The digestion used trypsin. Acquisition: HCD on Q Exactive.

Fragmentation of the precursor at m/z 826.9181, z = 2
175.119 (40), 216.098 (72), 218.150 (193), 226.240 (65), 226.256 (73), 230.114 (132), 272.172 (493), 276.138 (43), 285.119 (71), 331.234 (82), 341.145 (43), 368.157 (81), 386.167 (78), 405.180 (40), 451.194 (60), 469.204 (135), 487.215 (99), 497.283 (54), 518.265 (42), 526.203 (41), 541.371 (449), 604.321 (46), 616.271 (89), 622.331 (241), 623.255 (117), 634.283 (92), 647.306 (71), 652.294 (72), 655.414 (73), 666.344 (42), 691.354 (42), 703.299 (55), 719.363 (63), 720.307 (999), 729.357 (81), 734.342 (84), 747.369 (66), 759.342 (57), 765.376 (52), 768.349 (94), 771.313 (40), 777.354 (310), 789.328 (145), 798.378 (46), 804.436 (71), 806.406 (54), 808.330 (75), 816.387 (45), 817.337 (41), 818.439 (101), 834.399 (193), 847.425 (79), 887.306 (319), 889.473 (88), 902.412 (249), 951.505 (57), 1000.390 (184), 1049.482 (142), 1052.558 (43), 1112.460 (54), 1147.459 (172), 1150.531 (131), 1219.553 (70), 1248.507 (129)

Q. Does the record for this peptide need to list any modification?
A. Yes. To be listed: oxidation on M1 and trioxidation on C8.

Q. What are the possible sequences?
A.
  M(ox)KELESIC(triox)NPIIAK | fairly confident, 90%

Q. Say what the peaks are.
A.
mz,ion
218.150,y2
331.234,y3
541.371,y5
655.414,y6
806.406,y7
276.138,b2
405.180,b3
518.265,b4
647.306,b5
734.342,b6
847.425,b7
1112.460,b9

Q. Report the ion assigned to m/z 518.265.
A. It is b4 at m/z 518.265: the first 4 residues (MKEL), charge 1+.